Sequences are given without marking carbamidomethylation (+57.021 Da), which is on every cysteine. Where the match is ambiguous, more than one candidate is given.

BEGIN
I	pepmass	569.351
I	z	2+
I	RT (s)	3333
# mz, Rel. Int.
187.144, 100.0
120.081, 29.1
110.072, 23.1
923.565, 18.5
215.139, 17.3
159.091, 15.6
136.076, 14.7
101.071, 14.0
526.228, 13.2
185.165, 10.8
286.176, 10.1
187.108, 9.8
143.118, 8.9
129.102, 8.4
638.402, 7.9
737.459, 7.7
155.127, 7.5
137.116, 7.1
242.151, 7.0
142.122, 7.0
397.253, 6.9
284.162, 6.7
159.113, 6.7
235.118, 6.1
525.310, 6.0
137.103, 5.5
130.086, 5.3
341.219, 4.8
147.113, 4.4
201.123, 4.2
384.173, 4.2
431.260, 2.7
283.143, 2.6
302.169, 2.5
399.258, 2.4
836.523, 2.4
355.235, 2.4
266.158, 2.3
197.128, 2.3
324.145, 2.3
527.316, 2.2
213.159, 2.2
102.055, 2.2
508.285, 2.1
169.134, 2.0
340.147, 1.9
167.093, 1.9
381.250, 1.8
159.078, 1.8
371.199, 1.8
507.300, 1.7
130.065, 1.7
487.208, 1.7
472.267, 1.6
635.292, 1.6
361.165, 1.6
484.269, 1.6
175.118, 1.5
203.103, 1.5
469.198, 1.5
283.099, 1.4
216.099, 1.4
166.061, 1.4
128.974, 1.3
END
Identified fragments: 155.13 -> y1, 397.25 -> y3, 525.31 -> y4, 638.40 -> y5, 737.46 -> y6, 836.52 -> y7, 923.57 -> y8, 215.14 -> b2, 302.17 -> b3, 137.12 -> y1-H2O, 266.16 -> y2-H2O, 507.30 -> y4-H2O, 508.29 -> y4-NH3, 197.13 -> b2-H2O, 284.16 -> b3-H2O, 187.14 -> a2, 159.11 -> SV-CO internal, 185.17 -> VL-CO internal, 187.11 -> SV internal, 201.12 -> IS internal, 213.16 -> VL internal, 242.15 -> LQ internal, 286.18 -> SVV internal, 341.22 -> VLQ internal, 355.24 -> LQL internal, 399.26 -> ISVV internal, 101.07 -> Q immonium, 102.06 -> E immonium
Putative peptide: TISVVLQLEK(+8.01), probability 99%
Theoretical neutral mass: 1136.6896 Da
Explained intensity: 60%
Backbone bonds with an ion: 7 of 9
Protein: DNA repair protein XRCC1 (XRCC1, P18887)
Residues: 42-51
Measured neutral mass: 1136.687 Da

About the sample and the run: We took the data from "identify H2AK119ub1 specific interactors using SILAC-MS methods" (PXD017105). The sample is from Homo sapiens. Conditions of this sample: strain: HEK293T; material: nuclear extract pull-down; extract: mononucleosome pull-down, in-gel digest; bait: H2AK119ub1 mononucleosome and unmodified H2A mononucleosome mixed. The digestion used trypsin. Instrument: Q Exactive (fragmentation by HCD).